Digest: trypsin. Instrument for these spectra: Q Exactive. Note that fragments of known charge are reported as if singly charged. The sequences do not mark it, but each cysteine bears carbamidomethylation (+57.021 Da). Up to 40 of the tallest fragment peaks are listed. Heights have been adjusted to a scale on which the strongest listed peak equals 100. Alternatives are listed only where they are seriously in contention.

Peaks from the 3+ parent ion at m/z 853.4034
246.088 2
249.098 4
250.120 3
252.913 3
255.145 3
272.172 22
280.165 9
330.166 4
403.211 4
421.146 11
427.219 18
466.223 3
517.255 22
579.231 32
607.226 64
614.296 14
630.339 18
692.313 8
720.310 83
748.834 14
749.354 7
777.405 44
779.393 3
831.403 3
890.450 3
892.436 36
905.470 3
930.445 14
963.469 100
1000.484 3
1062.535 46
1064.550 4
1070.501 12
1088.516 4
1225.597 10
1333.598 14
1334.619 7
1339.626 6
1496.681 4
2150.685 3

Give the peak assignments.
internal MN = 246.088, b2 = 249.098, y2-NH3 = 255.145, y2 = 272.172, y3 = 403.211, b4 = 421.146, y4 = 517.255, a5 = 579.231, b5 = 607.226, internal PISAMN = 614.296, y5 = 630.339, a6 = 692.313, b6 = 720.310, b13++ = 748.834, y6 = 777.405, y7 = 892.436, b8 = 930.445, y8 = 963.469, y9 = 1062.535, b10-H2O = 1070.501, b10 = 1088.516, y10 = 1225.597, b12 = 1333.598

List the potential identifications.
(-17.03)-QHDGWLPISAMNYVADFLNMPR (confident)

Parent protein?
NADH dehydrogenase [ubiquinone] flavoprotein 2, mitochondrial (NEMVEDRAFT_v1g90754, A7RRK0), residues 65 to 86.